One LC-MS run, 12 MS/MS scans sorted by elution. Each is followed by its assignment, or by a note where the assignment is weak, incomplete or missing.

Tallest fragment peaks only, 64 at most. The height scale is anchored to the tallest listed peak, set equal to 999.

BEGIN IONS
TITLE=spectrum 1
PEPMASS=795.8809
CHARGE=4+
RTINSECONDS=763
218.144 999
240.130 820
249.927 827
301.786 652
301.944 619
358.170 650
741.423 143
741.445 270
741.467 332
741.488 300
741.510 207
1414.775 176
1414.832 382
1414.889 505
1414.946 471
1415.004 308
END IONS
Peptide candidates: no confident match

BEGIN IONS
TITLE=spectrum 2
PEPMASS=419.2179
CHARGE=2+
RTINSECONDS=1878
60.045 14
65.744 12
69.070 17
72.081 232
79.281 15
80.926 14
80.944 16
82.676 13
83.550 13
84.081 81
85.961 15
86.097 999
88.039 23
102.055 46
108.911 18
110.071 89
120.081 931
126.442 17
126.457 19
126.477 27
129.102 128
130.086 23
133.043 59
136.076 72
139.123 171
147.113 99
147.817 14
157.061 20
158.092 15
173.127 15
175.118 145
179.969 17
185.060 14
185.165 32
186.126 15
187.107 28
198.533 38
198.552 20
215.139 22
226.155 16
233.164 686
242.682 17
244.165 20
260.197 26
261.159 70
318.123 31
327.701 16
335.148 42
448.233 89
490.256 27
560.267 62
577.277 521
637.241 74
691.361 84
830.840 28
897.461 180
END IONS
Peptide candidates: not identified

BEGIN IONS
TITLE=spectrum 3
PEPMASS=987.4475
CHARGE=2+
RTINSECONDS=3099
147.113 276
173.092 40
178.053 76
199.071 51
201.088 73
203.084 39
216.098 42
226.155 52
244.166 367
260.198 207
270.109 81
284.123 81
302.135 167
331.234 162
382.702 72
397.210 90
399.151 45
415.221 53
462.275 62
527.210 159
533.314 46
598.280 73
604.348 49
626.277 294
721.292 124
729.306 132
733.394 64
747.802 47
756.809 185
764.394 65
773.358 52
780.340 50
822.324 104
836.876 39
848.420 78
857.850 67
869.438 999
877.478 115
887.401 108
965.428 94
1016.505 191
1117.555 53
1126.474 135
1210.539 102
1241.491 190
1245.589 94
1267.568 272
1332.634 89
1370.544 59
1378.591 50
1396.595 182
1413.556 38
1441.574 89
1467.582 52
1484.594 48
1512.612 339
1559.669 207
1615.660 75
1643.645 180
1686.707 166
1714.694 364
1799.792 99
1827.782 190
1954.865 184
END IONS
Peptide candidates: not identified

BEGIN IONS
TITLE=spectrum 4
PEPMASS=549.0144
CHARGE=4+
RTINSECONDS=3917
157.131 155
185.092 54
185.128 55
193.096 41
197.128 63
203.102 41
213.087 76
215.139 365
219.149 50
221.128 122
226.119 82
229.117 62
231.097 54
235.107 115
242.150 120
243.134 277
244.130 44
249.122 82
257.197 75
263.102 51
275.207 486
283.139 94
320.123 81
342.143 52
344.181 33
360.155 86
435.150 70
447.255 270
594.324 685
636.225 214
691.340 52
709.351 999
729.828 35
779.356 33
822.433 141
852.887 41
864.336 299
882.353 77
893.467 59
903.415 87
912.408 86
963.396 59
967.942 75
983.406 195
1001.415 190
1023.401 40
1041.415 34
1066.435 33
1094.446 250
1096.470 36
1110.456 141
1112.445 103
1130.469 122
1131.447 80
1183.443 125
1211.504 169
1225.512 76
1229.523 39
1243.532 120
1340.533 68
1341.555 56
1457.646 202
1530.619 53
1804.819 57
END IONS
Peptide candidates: no confident match

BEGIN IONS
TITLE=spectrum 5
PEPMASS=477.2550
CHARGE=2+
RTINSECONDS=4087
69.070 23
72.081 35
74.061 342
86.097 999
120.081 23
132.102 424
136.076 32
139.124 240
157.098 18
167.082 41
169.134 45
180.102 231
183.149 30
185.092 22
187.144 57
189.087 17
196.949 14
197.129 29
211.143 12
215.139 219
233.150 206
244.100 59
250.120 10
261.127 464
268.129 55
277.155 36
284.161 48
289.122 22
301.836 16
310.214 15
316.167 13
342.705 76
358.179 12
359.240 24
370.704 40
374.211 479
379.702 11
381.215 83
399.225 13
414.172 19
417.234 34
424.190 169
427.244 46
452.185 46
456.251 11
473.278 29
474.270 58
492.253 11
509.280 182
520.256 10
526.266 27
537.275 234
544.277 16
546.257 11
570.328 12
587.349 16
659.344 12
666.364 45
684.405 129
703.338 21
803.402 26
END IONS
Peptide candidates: unidentified

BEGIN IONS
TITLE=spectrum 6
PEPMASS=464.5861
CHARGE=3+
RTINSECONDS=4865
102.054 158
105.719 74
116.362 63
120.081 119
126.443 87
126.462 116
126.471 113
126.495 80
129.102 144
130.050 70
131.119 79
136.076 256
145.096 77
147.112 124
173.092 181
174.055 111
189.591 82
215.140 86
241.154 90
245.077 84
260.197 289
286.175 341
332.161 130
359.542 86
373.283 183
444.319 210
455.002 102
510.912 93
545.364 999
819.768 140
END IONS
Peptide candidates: none found

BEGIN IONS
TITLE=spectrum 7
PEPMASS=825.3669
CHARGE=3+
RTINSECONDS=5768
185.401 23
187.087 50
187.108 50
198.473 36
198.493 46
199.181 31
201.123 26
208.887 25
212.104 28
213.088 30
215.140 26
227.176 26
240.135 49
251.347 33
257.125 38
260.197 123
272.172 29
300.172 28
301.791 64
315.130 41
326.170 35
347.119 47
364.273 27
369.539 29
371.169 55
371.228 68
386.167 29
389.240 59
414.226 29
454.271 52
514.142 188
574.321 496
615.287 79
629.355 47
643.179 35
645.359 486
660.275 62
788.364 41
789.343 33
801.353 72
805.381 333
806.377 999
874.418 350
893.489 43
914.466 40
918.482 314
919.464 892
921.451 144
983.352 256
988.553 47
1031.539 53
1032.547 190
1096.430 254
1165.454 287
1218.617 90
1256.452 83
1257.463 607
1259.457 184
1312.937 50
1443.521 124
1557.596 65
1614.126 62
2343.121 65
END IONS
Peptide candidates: no peptide assigned

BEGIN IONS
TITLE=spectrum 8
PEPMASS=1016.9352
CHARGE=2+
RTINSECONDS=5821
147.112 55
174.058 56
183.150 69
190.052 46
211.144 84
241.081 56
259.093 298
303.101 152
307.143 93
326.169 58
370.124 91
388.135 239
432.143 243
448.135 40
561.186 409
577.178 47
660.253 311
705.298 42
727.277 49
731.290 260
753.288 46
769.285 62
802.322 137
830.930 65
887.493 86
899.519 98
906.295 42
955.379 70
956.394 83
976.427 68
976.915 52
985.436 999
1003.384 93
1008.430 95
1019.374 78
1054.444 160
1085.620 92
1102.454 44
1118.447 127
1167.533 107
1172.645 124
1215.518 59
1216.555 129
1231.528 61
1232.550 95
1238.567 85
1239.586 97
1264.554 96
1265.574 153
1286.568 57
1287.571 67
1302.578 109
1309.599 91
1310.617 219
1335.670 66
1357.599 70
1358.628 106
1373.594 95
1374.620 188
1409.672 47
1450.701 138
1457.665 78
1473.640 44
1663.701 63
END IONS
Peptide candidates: none found

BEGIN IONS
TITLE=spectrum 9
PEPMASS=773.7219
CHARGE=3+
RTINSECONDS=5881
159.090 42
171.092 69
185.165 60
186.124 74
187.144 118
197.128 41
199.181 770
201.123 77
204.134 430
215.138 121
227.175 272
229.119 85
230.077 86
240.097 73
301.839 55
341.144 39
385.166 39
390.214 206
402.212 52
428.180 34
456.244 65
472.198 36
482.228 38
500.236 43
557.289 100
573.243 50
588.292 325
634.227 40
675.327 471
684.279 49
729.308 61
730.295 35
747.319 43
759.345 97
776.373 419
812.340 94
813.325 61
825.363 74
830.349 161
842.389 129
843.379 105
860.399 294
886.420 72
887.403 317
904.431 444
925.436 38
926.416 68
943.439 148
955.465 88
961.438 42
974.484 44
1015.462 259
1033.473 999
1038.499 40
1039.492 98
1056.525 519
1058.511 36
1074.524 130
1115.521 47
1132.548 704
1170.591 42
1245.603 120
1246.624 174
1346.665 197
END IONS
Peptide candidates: not identified

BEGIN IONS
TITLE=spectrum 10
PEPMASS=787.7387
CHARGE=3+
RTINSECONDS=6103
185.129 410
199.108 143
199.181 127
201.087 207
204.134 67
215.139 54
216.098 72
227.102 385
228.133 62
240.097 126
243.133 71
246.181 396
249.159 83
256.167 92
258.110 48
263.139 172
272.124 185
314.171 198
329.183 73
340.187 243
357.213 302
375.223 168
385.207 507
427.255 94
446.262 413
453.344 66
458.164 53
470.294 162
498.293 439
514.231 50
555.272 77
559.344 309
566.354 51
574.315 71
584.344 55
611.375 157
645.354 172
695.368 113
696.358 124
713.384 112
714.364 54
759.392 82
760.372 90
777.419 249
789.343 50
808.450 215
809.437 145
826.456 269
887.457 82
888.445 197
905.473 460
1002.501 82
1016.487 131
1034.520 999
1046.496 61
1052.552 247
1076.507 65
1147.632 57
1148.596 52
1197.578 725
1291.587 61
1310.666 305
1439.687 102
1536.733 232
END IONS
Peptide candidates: unknown

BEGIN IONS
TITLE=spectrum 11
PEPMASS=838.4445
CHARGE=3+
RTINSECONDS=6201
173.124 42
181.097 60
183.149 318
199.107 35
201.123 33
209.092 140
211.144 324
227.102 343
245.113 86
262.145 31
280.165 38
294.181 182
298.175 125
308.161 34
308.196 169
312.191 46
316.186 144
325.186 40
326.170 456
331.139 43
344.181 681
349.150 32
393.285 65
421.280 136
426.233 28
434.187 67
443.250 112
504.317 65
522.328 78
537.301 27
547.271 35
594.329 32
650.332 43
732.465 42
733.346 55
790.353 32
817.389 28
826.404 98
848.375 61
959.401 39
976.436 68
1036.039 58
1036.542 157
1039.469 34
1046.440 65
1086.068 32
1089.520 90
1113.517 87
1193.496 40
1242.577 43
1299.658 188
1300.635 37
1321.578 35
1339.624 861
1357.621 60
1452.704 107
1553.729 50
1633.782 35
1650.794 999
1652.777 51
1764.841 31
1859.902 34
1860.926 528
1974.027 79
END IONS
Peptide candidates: no confident match
Some peaks fit a peptide that may have been co-isolated: FNSLC[Carbamidomethyl]PAPLNTPLLQDWLGDDK (3+, m/z 838.75): 349.150 b3, 434.187 y4, 547.271 y5, 790.353 b7, 848.375 y7, 976.436 y8, 1089.520 y9, 1299.658 y11

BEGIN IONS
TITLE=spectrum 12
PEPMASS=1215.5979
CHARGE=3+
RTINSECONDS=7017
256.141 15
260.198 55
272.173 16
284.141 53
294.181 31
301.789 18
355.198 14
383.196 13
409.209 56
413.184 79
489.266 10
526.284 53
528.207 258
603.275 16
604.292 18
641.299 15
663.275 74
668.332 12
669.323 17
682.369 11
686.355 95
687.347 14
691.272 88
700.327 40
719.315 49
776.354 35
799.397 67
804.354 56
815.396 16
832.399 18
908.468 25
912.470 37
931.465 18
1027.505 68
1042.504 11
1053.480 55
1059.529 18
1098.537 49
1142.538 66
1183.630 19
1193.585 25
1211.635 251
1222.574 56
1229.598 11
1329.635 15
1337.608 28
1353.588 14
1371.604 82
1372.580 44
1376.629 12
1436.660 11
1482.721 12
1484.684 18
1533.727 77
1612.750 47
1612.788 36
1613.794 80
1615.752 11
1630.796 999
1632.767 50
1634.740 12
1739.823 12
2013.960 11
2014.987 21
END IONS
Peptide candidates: no confident match

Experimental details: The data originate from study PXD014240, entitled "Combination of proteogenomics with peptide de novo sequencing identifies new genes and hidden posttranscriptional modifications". This one is from Sordaria macrospora. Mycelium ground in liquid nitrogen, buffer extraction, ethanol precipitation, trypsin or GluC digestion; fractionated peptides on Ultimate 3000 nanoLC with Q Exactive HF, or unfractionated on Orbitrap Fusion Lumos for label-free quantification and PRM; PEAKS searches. Sample conditions: strain: R19027 (wild type); genotype: wild type; genome: PRJNA391581; material: mycelium; time: 7 days; medium: BMM liquid medium; method: trypsin digestion, pH 8. For digestion, trypsin was used.